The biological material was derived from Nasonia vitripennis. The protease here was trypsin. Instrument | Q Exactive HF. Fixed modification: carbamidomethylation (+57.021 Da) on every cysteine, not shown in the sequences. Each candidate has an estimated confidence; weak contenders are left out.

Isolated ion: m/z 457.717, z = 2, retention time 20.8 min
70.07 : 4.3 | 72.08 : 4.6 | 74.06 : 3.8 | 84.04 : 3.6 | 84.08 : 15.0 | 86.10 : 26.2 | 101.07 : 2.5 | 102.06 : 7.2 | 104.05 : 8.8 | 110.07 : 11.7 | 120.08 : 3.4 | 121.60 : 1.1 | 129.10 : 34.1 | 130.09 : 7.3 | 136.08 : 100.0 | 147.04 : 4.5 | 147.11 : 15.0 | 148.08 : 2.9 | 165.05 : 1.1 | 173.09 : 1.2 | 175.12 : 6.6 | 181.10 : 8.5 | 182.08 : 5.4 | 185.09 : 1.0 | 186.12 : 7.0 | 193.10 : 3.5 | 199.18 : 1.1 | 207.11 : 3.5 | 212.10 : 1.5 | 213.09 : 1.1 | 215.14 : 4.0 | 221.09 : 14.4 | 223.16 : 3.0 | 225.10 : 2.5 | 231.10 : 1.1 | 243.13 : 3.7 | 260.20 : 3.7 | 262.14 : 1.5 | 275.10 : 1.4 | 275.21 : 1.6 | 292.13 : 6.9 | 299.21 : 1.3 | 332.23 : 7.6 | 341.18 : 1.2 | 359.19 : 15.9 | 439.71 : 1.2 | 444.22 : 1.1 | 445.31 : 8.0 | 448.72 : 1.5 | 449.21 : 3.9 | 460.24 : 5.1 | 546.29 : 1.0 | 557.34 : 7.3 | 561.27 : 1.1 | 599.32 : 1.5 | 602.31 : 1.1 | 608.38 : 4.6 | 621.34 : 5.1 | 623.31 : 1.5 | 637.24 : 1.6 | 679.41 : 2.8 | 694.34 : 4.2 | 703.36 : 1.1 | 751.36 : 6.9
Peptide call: YGAYTPDK (near certain, 99%)
Molecular formula: C42H59N9O14
Theoretical neutral mass: 913.4181 Da
Bond coverage: 7 of 7
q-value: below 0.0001
Measured neutral mass: 913.419 Da
Order taken from the database: none
Annotated peaks: {"70.07": "imm. P", "74.06": "imm. T", "84.08": "imm. K-NH3", "129.10": "y1-H2O", "130.09": "y1-NH3", "136.08": "imm. Y", "147.11": "y1", "185.09": "internal PD-CO", "193.10": "a2", "213.09": "internal PD", "221.09": "b2", "262.14": "y2", "292.13": "b3", "341.18": "y3-H2O", "359.19": "y3", "448.72": "p-H2O^2", "460.24": "y4", "623.31": "y5", "694.34": "y6", "751.36": "y7"}
Apparently also in the isolation window: MKETAEAYLGKK, 3+, precursor 456.91. Ions: y2 275.21, y3 332.23, y4 445.31, y5 608.38, y6 679.41